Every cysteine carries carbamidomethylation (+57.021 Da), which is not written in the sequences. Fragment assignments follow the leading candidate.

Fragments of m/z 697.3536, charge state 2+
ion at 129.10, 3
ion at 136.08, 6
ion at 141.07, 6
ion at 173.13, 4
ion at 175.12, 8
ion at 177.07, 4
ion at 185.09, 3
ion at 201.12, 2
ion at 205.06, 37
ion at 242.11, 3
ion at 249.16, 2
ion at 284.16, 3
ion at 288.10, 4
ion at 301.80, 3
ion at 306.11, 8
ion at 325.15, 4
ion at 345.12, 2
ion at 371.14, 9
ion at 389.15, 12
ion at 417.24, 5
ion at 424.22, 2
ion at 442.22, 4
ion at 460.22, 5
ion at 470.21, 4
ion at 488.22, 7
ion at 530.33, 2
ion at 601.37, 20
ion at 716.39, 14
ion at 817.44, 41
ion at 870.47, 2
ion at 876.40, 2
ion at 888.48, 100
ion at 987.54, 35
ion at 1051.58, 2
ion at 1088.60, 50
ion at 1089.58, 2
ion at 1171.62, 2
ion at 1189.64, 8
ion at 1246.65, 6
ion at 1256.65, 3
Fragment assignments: 175.12: y1 | 417.24: y3 | 530.33: y4 | 601.37: y5 | 716.39: y6 | 817.44: y7 | 888.48: y8 | 987.54: y9 | 1088.60: y10 | 1189.64: y11 | 1246.65: y12 | 205.06: b2 | 306.11: b3 | 870.47: y8-H2O | 1171.62: y11-H2O | 141.07: b2-CH4SO | 242.11: b3-CH4SO | 288.10: b3-H2O | 389.15: b4-H2O | 488.22: b5-H2O | 177.07: a2 | 173.13: internal-TV-CO | 201.12: internal-TV
Sequences that fit:
- M(ox)GTTVATN(deam)ALLER (near certain)
Modifications: oxidation on M1 and deamidation on N8
Mass error: +0.5 ppm
Backbone bonds with an ion: 11 of 12
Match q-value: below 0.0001
From protein: 5-oxoprolinase (SMACR_03136, A0A8S8ZXX1)
Location: 80-92
Taxon: Sordaria macrospora

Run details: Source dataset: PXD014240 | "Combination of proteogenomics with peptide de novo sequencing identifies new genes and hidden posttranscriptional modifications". Material from Sordaria macrospora was analysed. Recorded for this sample: strain: R19027 (wild type); genotype: wild type; genome: PRJNA391581; material: mycelium; time: 7 days; medium: BMM liquid medium; method: trypsin digestion, pH 8. Enzymatic digestion was performed using trypsin.